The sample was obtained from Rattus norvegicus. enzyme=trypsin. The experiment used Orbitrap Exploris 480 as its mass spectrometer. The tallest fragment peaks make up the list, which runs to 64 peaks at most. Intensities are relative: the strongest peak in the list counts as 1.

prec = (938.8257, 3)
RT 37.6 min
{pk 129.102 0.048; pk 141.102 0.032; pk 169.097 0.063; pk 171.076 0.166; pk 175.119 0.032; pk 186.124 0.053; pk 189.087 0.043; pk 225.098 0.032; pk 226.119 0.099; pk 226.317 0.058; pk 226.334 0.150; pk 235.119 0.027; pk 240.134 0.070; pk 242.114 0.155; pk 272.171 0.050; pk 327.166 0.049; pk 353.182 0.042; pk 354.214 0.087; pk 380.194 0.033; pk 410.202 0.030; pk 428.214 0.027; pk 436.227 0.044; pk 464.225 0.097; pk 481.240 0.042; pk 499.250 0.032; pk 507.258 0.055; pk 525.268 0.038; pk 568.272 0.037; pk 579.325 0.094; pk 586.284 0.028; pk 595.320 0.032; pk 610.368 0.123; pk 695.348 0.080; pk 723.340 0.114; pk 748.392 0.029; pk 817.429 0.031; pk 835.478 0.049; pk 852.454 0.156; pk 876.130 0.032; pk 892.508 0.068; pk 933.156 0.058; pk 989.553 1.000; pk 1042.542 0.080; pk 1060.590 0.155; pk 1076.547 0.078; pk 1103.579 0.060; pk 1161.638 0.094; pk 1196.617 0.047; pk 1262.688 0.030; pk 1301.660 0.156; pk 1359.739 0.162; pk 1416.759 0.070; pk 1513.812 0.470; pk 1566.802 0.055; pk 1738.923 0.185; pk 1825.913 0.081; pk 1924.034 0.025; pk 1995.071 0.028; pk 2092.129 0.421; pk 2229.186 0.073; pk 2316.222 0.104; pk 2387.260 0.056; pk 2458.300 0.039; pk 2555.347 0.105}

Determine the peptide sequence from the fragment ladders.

Neutral precursor mass: 2813.455 Da, from m/z 938.8257 at charge 3+.

For the y series, read from the C-terminus and start from water plus a proton (19.018):
y1 175.119: +156.101 = R
y2 272.171: +97.052 = P
y ion 610.368: +338.197 = an unresolved gap
y ion 835.478: +225.110 = a gap consistent with P + Q
y ion 892.508: +57.030 = G
y ion 989.553: +97.045 = P
y ion 1060.590: +71.037 = A
y ion 1161.638: +101.048 = T
y ion 1262.688: +101.050 = T
y ion 1359.739: +97.051 = P
y ion 1416.759: +57.020 = G
y ion 1513.812: +97.053 = P
y ion 1738.923: +225.111 = a gap consistent with P + Q
y ion 1924.034: +185.111 = a gap consistent with G + K
y ion 1995.071: +71.037 = A
y ion 2092.129: +97.058 = P
y ion 2229.186: +137.057 = H
y ion 2316.222: +87.036 = S
y ion 2387.260: +71.038 = A
y ion 2458.300: +71.040 = A
y ion 2555.347: +97.047 = P
Between the last y ion and the whole peptide (MH+): 259.12 = a gap consistent with C(+57.02) + V, or K + M, or M + Q

Series: b; read from: N-terminus; start: a proton (1.007):
b2 189.087: +188.080 = a gap consistent with G + M, or S + T
b ion 428.214: +239.127 = an unresolved gap
b ion 499.250: +71.036 = A
b ion 586.284: +87.034 = S
b ion 723.340: +137.056 = H
b ion 1076.547: +353.207 = an unresolved gap
b ion 1301.660: +225.113 = a gap consistent with P + Q
b ion 1825.913: +524.253 = an unresolved gap

b 189.087 plus y 2555.347 differs from the neutral mass plus two protons by 71.04 = A

Putting the steps together: <gap 188.080>APAASHPA<gap 185.111><gap 225.113>PGPTTAPG<gap 225.110><gap 338.197>PR. This is not a full sequence.

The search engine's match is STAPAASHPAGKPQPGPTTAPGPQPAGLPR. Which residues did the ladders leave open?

- ST: calculated 188.080, observed 188.080
- GK: calculated 185.116, observed 185.111
- PQ: calculated 225.111, observed 225.113
- PQ: calculated 225.111, observed 225.110
- PAGL: calculated 338.195, observed 338.197
The peptide's calculated mass is 2813.457 Da.

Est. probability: 99%
What each peak is:
- 141.102: AP-CO internal
- 169.097: AP internal
- 171.076: b_2-H2O
- 175.119: y_1
- 186.124: GK internal
- 189.087: b_2
- 225.098: SH internal
- 226.119: PQ internal
- 235.119: HP internal
- 240.134: APA internal
- 242.114: b_3-H2O
- 272.171: y_2
- 327.166: PAAS internal
- 353.182: PGPT internal
- 354.214: KPQ internal
- 380.194: PQPG internal
- 410.202: b_5-H2O
- 428.214: b_5
- 464.225: PAASH internal
- 481.240: b_6-H2O
- 499.250: b_6
- 525.268: PGPTTA internal
- 568.272: b_7-H2O
- 579.325: PAGKPQ internal
- 586.284: b_7
- 610.368: y_6
- 695.348: a_8
- 723.340: b_8
- 835.478: y_8
- 852.454: y_27(3+)
- 876.130: y_28(3+)
- 892.508: y_9
- 933.156: p-NH3(3+)
- 989.553: y_10
- 1060.590: y_11
- 1076.547: b_12
- 1161.638: y_12
- 1262.688: y_13
- 1301.660: b_14
- 1359.739: y_14
- 1416.759: y_15
- 1513.812: y_16
- 1738.923: y_18
- 1825.913: b_20
- 1924.034: y_20
- 1995.071: y_21
- 2092.129: y_22
- 2229.186: y_23
- 2316.222: y_24
- 2387.260: y_25
- 2458.300: y_26
- 2555.347: y_27